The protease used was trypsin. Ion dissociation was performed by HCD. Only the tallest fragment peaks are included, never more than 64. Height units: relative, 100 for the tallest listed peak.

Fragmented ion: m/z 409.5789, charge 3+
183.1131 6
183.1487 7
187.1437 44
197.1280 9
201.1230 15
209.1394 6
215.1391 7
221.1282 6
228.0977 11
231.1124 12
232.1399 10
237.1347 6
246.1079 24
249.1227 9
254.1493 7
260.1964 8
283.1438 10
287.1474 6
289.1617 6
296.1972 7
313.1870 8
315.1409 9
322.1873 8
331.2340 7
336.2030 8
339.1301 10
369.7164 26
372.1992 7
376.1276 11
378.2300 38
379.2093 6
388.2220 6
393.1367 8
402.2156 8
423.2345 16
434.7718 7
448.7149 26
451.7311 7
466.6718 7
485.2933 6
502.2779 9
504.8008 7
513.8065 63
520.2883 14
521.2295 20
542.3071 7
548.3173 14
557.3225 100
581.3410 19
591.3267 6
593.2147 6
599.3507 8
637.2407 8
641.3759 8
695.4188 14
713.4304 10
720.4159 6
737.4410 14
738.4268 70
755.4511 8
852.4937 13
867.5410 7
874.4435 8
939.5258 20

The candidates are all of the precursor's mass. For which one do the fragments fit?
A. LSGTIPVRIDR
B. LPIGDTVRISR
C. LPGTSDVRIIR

Answer A: LSGTIPVRIDR. The matched b and y ions number 7 for A, 2 for B and 2 for C.

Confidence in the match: 99%
Marked peaks:
mz,ion
557.3225,y10++
738.4268,y6-NH3
513.8065,y9++
187.1437,TI-CO internal
378.2300,y6++
369.7164,y6-NH3++
246.1079,SGT internal
581.3410,PVRID internal
201.1230,b2
737.4410,y6-H2O
548.3173,y10-H2O++
228.0977,SGT-H2O internal
197.1280,PV internal
755.4511,y6
641.3759,y5-NH3
434.7718,y7++
215.1391,TI internal
504.8008,y9-H2O++
542.3071,y4-NH3
183.1131,b2-H2O
485.2933,y8++